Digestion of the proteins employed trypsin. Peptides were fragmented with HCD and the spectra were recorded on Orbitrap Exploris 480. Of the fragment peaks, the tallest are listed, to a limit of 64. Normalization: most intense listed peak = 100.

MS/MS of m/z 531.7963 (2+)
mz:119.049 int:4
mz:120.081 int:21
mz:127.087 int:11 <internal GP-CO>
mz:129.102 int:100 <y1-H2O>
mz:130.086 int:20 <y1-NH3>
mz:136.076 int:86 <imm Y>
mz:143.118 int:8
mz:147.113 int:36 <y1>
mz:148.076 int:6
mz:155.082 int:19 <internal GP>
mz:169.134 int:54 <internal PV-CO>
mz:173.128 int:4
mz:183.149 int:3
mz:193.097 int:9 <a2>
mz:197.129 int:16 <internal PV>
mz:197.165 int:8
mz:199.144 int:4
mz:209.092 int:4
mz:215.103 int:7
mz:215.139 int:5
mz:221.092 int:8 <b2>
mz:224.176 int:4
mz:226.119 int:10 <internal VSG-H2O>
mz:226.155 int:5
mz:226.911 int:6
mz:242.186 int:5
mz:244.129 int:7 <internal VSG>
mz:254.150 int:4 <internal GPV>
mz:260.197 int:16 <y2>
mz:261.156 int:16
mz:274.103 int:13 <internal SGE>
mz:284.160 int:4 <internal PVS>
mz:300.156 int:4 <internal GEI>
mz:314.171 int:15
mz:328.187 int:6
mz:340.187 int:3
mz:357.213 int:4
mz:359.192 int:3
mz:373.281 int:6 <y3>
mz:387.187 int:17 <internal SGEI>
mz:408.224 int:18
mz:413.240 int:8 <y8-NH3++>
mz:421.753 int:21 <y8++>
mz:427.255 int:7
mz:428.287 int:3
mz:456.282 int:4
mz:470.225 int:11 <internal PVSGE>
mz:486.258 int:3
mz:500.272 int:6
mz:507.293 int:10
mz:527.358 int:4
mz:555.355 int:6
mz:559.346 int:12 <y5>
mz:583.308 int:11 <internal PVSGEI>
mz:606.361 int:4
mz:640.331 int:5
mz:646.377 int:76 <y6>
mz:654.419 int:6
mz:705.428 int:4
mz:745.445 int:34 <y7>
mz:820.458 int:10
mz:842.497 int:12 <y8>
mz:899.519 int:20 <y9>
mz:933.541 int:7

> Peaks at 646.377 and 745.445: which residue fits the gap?
The peaks are 99.068 apart, matching valine (V) with residue mass 99.068.

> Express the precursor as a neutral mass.
By the relation M = (m/z − 1.00728) × 2, M is 1061.578 Da.

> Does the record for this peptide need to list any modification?
None to report.

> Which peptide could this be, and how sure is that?
* YGPVSGEIIK: 0.99
Probable second peptide in the scan: KLDVVVFNK/2 at m/z 531.32, with 242.186 b2, 261.156 y2, 357.213 b3, 408.224 y3, 456.282 b4, 507.293 y4, 606.361 y5, 654.419 b6, 705.428 y6, 820.458 y7, 933.541 y8